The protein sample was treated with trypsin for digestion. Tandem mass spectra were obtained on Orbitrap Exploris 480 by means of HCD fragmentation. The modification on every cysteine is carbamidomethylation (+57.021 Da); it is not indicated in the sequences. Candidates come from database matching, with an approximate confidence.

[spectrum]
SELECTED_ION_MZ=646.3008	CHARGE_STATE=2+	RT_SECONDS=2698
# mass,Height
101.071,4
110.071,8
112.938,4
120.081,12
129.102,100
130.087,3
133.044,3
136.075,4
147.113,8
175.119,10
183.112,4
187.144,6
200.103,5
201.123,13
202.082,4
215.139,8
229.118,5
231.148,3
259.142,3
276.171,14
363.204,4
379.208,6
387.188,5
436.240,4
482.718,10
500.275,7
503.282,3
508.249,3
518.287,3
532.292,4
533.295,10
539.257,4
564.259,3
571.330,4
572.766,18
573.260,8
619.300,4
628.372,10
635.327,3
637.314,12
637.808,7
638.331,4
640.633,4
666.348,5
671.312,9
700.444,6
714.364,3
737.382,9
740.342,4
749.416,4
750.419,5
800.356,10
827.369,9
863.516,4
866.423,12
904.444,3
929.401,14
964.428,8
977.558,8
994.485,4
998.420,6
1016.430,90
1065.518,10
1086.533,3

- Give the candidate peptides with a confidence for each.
  FKSEEYEGFR
How sure: very strong
Next best: none close

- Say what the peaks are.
  175.119 y1
379.208 y3
508.249 y4
671.312 y5
800.356 y6
929.401 y7
1016.430 y8
572.766 y9++
276.171 b2
363.204 b3
998.420 y8-H2O
564.259 y9-NH3++
259.142 b2-NH3
120.081 immonium F
136.075 immonium Y

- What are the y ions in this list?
  y1, y3, y4, y5, y6, y7, y8 and y9.

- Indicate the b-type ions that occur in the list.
  b2 and b3.